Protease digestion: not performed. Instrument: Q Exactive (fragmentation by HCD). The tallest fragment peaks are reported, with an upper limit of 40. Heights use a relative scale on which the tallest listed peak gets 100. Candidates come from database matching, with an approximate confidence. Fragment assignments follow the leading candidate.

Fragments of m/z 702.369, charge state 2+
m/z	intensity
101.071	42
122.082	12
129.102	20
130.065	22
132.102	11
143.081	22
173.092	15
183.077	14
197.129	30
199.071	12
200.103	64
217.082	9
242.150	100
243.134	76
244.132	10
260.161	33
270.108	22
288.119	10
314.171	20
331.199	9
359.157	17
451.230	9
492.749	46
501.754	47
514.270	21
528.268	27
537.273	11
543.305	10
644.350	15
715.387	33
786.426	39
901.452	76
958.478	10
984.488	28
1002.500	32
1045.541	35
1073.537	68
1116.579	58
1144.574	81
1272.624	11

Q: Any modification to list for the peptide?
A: No modifications to list.

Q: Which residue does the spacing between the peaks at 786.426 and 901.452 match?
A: The separation is 115.026, consistent with aspartate (D) at residue mass 115.027.

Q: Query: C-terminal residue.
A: Leucine or isoleucine (L/I).

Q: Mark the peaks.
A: {"y1": 132.10, "y2": 260.16, "y3": 331.20, "b4": 543.31, "b5": 644.35, "b6": 715.39, "b7": 786.43, "b8": 901.45, "b8^2": 451.23, "b9": 1002.50, "b9^2": 501.75, "b10": 1073.54, "b10^2": 537.27, "b11": 1144.57, "b12": 1272.62, "y2-18": 242.15, "y2-17": 243.13, "y3-17": 314.17, "b9-18": 984.49, "b9-18^2": 492.75, "b10-18^2": 528.27, "a10": 1045.54, "a11": 1116.58, "int. AA": 143.08, "int. TA": 173.09, "int. DT-18": 199.07, "int. AQ": 200.10, "int. DT": 217.08, "int. ADT-18": 270.11, "int. ADT": 288.12, "int. TAAD": 359.16, "Imm-Q": 101.07}

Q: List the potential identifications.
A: LRSWTAADTAAQI, very strong, 99%